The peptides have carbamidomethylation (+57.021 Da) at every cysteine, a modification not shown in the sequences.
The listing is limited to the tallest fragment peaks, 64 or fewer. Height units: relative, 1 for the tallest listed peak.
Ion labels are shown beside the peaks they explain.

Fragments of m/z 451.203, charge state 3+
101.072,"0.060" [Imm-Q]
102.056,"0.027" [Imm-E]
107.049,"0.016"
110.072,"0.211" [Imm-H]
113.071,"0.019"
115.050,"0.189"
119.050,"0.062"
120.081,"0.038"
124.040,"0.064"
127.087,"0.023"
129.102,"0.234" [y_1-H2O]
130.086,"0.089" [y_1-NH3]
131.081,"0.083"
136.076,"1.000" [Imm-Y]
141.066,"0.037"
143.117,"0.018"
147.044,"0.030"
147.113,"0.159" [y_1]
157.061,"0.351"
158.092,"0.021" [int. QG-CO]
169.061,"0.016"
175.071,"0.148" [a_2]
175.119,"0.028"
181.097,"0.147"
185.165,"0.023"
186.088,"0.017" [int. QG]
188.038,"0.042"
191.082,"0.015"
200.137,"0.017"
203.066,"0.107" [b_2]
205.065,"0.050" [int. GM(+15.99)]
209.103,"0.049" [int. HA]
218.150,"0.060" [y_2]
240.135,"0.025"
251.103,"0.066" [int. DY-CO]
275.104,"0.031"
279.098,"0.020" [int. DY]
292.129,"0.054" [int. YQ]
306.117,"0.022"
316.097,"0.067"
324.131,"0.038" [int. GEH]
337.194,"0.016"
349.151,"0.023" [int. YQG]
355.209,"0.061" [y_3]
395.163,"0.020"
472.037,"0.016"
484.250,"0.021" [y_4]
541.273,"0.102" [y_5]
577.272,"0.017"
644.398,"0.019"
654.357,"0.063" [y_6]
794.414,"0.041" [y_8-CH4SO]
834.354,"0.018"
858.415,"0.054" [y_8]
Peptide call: SDYQGM(+15.99)LGEHAK
Estimated probability: 99%
Formula: C56H86N16O21S
Backbone bonds with an ion: 8 of 11
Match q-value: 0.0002
Protein match: Peptidoglycan-associated lipoprotein (opcL, Q0K7W6)
Precursor neutral mass: 1350.587 Da

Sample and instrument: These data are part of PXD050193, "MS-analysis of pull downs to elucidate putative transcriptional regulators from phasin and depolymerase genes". Source species: Cupriavidus necator H16. Experimental condition: strain: Re2058/pCB113 (derived from H16); material: promoter pull-down eluate from crude protein extract; medium: mineral salts medium with canola oil and urea; treatment: promoter DNA pull-down. The proteins underwent trypsin digestion. For these measurements the instrument was Q Exactive HF. Charge deconvolution was applied to those fragments whose charge was readable.